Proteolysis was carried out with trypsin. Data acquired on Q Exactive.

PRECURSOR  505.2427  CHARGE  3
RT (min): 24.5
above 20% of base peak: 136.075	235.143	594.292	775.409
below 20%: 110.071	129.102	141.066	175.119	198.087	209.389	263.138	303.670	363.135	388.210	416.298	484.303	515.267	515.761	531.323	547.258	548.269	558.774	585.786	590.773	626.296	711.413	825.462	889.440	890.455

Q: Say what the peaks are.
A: y1 +R 175.119, y3 +LK 416.298, y4 +D 531.323, y6 +PM(ox) 775.409, y6 2+ 388.210, y9 2+ +GM(ox)N 547.258, y10 2+ +S 590.773, y11 2+ +A 626.296, b2 +YV 263.138, y6-CH4SO 711.413, y10-CH4SO 2+ 558.774, y11-CH4SO 2+ 594.292, a2 235.143, imm Y 136.075

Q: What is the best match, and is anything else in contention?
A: YVASGM(ox)NPM(ox)DLKR
P(correct): 99%

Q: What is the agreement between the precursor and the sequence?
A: The calculated value is m/z 505.2428, and the resulting error is -0.1 ppm.